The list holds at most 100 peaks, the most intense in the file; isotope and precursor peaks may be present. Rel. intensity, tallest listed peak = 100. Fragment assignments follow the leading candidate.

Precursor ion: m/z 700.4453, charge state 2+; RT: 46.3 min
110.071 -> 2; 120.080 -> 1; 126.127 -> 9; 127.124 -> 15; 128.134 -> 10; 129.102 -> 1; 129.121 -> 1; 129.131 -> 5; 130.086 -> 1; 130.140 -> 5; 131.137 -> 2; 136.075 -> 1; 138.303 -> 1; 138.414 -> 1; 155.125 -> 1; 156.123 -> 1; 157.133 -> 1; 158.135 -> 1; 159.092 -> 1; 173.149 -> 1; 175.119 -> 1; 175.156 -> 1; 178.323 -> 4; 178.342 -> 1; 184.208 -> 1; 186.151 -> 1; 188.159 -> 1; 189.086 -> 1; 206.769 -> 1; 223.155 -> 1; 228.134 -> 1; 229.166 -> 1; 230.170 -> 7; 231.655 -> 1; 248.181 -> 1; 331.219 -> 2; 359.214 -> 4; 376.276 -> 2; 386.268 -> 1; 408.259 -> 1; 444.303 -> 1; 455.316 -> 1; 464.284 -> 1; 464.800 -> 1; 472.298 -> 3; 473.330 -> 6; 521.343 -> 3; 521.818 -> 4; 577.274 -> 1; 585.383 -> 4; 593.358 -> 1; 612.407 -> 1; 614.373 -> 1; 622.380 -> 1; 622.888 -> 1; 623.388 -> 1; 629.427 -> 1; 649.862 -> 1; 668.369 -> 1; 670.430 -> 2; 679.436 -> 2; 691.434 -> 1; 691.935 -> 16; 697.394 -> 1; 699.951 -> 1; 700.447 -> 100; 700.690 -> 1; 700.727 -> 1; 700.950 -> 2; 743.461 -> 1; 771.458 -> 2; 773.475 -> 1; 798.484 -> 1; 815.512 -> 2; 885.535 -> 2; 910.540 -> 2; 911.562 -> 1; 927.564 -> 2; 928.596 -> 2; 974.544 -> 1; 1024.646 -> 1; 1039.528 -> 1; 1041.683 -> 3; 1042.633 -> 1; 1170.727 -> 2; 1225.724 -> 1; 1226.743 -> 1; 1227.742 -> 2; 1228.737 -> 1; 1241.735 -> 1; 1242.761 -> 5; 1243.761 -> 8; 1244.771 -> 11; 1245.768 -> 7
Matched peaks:
376.276 → y1
473.330 → y2
629.427 → y3
815.512 → y4
408.259 → y4^2
928.596 → y5
464.800 → y5^2
1041.683 → y6
521.343 → y6^2
359.214 → b1
472.298 → b2
585.383 → b3
771.458 → b4
927.564 → b5
464.284 → b5^2
455.316 → y2-H2O
612.407 → y3-NH3
798.484 → y4-NH3
911.562 → y5-NH3
1024.646 → y6-NH3
910.540 → b5-NH3
331.219 → a1
444.303 → a2
691.935 → prec-NH3^2
700.447 → prec^2
159.092 → Imm-W
230.170 → intact tag
126.127 → reporter
127.124 → reporter
128.134 → reporter
129.131 → reporter
130.140 → reporter
131.137 → reporter
700.950 → prec^2 M+1
What it could be: {"[TMT6plex]-EILWRPK[TMT6plex]": "99%"}
Modifications: a TMT 6/10/11-plex tag on the N-terminus and a TMT 6/10/11-plex tag on K7
Calculated monoisotopic mass: 1398.8753 Da
Precursor error: +0.5 ppm
Matched intensity: 74%
Bonds covered: 6 of 6
Measured neutral mass: 1398.876 Da

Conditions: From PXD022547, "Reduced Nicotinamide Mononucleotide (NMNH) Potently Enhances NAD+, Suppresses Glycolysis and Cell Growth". Derived from Homo sapiens. Sample conditions: material: cultured cells. Digest: trypsin. Acquisition: HCD on Orbitrap Fusion Lumos.